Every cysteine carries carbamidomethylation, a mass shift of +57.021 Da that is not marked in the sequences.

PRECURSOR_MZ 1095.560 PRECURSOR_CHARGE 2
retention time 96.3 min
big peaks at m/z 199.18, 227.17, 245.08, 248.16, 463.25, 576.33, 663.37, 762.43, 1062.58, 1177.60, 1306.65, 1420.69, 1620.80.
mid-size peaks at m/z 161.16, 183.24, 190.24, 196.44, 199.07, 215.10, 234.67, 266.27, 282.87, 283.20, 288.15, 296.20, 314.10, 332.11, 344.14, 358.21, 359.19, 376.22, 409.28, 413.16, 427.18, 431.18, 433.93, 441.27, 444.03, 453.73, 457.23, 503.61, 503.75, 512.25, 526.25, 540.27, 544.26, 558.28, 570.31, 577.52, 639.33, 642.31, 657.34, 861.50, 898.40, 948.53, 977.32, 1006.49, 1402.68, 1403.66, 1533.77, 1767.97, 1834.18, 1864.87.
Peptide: LIVDESINEDNSVVSLSQTK
ID confidence: confident
Other possibilities: none in contention
PTMs: none
Matched intensity: 76%
Bond coverage: 17 of 19
From protein: Transitional endoplasmic reticulum ATPase (VCP, A0A671VWG5)
Stretches of unproven order: T19-K20
Fragment annotation: a2 199.18, internal VD 215.10, b2 227.17, internal DE 245.08, y2 248.16, internal SLS 288.15, internal DES-18 314.10, internal DES 332.11, internal VDE 344.14, y3-18 358.21, y3-17 359.19, y3 376.22, internal VDES 431.18, b4 441.27, internal IVDE 457.23, y4 463.25, b5 570.31, y5 576.33, b6-18 639.33, b6 657.34, y6 663.37, y7 762.43, y8 861.50, y9 948.53, y10 1062.58, y11 1177.60, y12 1306.65, y13-18 1402.68, y13-17 1403.66, y13 1420.69, y14 1533.77, y15 1620.80, y17 1864.87

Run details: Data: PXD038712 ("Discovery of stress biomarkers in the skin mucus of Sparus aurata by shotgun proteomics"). Sample species: Sparus aurata. The sample: material: skin mucus; treatment: hypoxia. Proteolysis: trypsin. The instrument in this experiment was Q Exactive.